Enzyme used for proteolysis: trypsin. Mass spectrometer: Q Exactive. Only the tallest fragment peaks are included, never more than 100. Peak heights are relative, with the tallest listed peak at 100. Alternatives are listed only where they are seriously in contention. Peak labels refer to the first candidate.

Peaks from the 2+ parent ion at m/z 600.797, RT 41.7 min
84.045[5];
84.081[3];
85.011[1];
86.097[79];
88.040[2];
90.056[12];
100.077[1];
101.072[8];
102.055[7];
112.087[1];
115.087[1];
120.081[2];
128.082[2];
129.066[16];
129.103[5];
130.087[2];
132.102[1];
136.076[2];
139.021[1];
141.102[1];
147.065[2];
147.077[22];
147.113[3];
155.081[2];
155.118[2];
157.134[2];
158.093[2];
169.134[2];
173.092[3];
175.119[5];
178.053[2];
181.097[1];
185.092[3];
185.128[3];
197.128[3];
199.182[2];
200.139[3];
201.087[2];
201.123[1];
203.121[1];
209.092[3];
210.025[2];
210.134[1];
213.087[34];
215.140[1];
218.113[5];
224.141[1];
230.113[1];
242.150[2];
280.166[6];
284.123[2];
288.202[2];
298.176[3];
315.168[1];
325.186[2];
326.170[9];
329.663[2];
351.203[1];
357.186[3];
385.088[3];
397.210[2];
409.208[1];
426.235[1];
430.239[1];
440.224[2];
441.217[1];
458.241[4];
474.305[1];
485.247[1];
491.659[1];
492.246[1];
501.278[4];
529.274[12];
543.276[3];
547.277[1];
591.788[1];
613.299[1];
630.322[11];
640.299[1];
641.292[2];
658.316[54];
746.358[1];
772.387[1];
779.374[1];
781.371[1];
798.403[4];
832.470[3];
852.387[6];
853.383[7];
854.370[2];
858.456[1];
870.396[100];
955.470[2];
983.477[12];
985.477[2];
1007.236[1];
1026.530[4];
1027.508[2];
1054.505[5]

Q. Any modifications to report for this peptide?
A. No, there is none to report.

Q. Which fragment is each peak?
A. 870.396: b8, 86.097: Imm-L/I, 658.316: b6, 213.087: internal PD, 147.077: y2, 129.066: y2-H2O, 983.477: b9, 90.056: y1, 529.274: b5, 630.322: a6, 326.170: internal PDL, 102.055: Imm-E, 853.383: b8-NH3, 852.387: b8-H2O, 218.113: y3, 84.045: Imm-E-H2O, 1054.505: b10, 458.241: b4, 501.278: a5, 185.092: internal PD-CO, 543.276: y6, 173.092: internal TA, 357.186: b3, 185.128: internal LA, 641.292: b6-NH3, 157.134: internal LA-CO, 201.087: internal AE, 155.081: internal TA-H2O, 242.150: internal LAG, 397.210: internal PDLA, 329.663: b6^2, 440.224: b4-H2O, 88.040: Imm-D, 640.299: b6-H2O, 492.246: b9^2, 112.087: Imm-R-NH3, 547.277: b11-H2O^2, 441.217: b4-NH3, 430.239: a4, 591.788: precursor-H2O^2, 210.134: b2-H2O

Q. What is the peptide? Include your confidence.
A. RAETAEPDLAGA
Posterior probability: 0.99

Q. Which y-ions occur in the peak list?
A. y1, y2, y3 and y6.